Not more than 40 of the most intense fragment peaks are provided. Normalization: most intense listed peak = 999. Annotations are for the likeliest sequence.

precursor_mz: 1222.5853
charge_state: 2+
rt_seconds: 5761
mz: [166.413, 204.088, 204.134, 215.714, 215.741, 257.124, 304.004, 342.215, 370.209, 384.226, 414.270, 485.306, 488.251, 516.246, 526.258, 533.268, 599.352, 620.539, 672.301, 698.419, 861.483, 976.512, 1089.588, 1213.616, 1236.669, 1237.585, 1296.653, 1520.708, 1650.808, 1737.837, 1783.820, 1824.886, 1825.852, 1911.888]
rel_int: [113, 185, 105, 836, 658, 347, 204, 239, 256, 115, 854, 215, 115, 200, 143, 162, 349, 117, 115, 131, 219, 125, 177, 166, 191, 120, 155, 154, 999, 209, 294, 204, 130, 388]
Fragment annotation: [(204.134, "y2"), (257.124, "b3"), (342.215, "a4"), (370.209, "b4"), (414.270, "y4"), (485.306, "y5"), (516.246, "b5-NH3"), (533.268, "b5"), (599.352, "y6"), (698.419, "y7"), (861.483, "y8"), (976.512, "y9"), (1089.588, "y10"), (1236.669, "y11"), (1650.808, "y15"), (1737.837, "y16"), (1824.886, "y17"), (1911.888, "y18")]
Peptide candidates:
  AANLYSSSPDSDFLDYVNAPIGK: confident
Formula: C109H162N26O38; Error: +0.7 ppm; Protein: Hydroxyacid-oxoacid transhydrogenase, mitochondrial (ADHFE1, A6QP15); Precursor neutral mass: 2443.156 Da

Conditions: This sample is of Bos taurus origin. Sample details: material: testes parenchyma. Cleavage enzyme: trypsin. Note that the data were acquired on Q Exactive with HCD fragmentation.